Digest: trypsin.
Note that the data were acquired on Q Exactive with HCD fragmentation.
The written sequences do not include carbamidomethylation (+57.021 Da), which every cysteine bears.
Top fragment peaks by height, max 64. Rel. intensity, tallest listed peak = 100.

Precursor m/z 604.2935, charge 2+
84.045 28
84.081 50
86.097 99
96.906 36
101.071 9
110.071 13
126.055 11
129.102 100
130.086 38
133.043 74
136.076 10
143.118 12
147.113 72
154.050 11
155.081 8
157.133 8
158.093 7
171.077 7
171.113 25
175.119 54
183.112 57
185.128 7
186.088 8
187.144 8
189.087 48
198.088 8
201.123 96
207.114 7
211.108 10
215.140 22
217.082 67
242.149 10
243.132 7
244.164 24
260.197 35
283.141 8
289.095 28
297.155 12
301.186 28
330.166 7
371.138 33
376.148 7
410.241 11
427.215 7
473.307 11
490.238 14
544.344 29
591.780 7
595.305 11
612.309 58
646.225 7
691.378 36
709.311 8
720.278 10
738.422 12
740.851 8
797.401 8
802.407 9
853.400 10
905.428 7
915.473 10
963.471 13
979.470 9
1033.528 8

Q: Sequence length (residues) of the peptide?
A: Its length is 10 residues.

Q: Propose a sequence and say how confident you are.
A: EVCQM[Oxidation]ANVIK [99%]

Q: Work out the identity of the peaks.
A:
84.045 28 immonium E-H2O
84.081 50 immonium K-NH3
86.097 99 immonium L/I
96.906 36 unknown
101.071 9 immonium Q
110.071 13 unknown
126.055 11 unknown
129.102 100 y1-H2O+
130.086 38 y1-NH3+
133.043 74 immonium C(cam)
136.076 10 unknown
143.118 12 unknown
147.113 72 y1+
154.050 11 unknown
155.081 8 unknown
157.133 8 unknown
158.093 7 unknown
171.077 7 unknown
171.113 25 unknown
175.119 54 unknown
183.112 57 unknown
185.128 7 unknown
186.088 8 unknown
187.144 8 unknown
189.087 48 unknown
198.088 8 unknown
201.123 96 a2+
207.114 7 unknown
211.108 10 b2-H2O+
215.140 22 unknown
217.082 67 unknown
242.149 10 unknown
243.132 7 unknown
244.164 24 unknown
260.197 35 y2+
283.141 8 unknown
289.095 28 unknown
297.155 12 unknown
301.186 28 unknown
330.166 7 unknown
371.138 33 b3-H2O+
376.148 7 unknown
410.241 11 unknown
427.215 7 unknown
473.307 11 y4+
490.238 14 y8++
544.344 29 y5+
591.780 7 unknown
595.305 11 unknown
612.309 58 unknown
646.225 7 b5-H2O+
691.378 36 y6+
709.311 8 unknown
720.278 10 unknown
738.422 12 unknown
740.851 8 unknown
797.401 8 unknown
802.407 9 y7-NH3+
853.400 10 unknown
905.428 7 unknown
915.473 10 y8-CH4SO+
963.471 13 unknown
979.470 9 y8+
1033.528 8 unknown

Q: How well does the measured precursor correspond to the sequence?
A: m/z calculated: 604.2941. Resulting error: -1.0 ppm.